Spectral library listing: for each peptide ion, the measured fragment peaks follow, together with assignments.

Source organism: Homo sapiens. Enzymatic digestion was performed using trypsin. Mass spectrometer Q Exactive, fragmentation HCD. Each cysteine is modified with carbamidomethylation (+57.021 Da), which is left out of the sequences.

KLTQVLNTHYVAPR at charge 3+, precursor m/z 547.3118
[129.102, 1000]  [110.071, 677](Imm-H)  [605.340, 457](y5)  [175.119, 442](y1)
[230.113, 337](internal-TQ)  [260.106, 270]  [442.276, 262](y4)  [541.639, 245](p-NH3^3+)
[255.145, 200](y2-NH3)  [742.400, 190](y6)  [957.489, 182](y8)  [343.206, 180](y3)
[782.234, 175]  [119.081, 157]  [700.381, 156](y12^2+ 13C)  [272.173, 155](y2)
[225.845, 152]  [756.413, 149](y13^2+)  [197.164, 146]  [158.092, 146](y1-NH3)
[149.074, 143]  [1070.573, 142](y9)  [493.923, 135]  [699.876, 130](y12^2+)
[329.183, 127](internal-TQV)  [271.176, 105]  [549.303, 101]  [371.704, 100](y6^2+)
[136.076, 98](Imm-Y)  [201.066, 97]  [541.309, 94](p-H2O^3+)  [843.441, 94](y7)
[585.320, 88](y10^2+)  [756.924, 82]  [130.086, 79]  [200.139, 79]
[1169.645, 79](y10)  [242.186, 76](b2)  [195.077, 76]  [286.155, 76]
Chance of being right: 99%